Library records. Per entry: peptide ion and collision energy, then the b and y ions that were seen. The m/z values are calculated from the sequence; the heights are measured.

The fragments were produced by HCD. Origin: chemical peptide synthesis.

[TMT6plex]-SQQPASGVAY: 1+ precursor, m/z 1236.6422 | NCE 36
253.118	3	y2
317.202	29	b1
445.261	70	b2
573.319	100	b3
664.330	5	y7
670.372	10	b4
741.409	20	b5
828.441	18	b6
885.463	33	b7
984.531	13	b8
1055.568	5	b9

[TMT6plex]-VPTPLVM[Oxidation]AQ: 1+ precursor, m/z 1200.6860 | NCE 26
329.239	34	b1
365.149	5	y3
426.291	2	b2
464.217	4	y4
527.339	32	b3
674.354	44	y6
737.476	28	b5
775.402	2	y7
836.544	56	b6
872.455	100	y8
983.580	19	b7
1054.617	27	b8

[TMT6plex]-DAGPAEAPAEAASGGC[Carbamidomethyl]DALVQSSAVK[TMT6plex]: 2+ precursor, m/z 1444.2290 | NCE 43
345.197	72	b1
376.276	61	y1
416.234	40	b2
473.256	60	b3
475.344	26	y2
546.381	14	y3
570.308	19	b4
633.413	17	y4
641.346	50	b5
720.445	20	y5
770.388	100	b6
841.425	58	b7
848.504	18	y6
938.478	5	b8
947.572	11	y7
1009.515	8	b9
1060.656	3	y8
1131.693	4	y9
1138.558	11	b10
1209.595	7	b11
1280.632	4	b12
1367.664	2	b13

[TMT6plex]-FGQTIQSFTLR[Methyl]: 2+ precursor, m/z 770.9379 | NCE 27
189.135	100	y1
377.239	75	b1
403.266	12	y3
434.260	18	b2
562.319	39	b3
637.367	22	y5
663.366	35	b4
765.425	42	y6
776.450	60	b5
878.509	30	y7
904.509	36	b6
991.541	22	b7
1107.616	15	y9
1138.609	21	b8
1164.637	87	y10
1239.657	28	b9
1352.741	57	b10

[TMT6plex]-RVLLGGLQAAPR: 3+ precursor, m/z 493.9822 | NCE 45
136.589	4	y2 2+
172.108	12	y3 2+
175.119	100	y1
193.639	82	b1 2+
243.174	18	b2 2+
272.172	80	y2
299.716	24	b3 2+
343.209	43	y3
356.258	8	b4 2+
384.768	20	b5 2+
386.271	31	b1
413.279	75	b6 2+
414.246	100	y4
469.821	45	b7 2+
485.340	10	b2
533.850	90	b8 2+
542.305	69	y5
569.369	12	b9 2+
598.424	16	b3
655.389	10	y6
711.508	6	b4
712.410	18	y7
768.529	14	b5
769.432	65	y8
825.551	59	b6
882.516	24	y9
938.635	33	b7
995.600	14	y10
1066.693	6	b8
1094.668	8	y11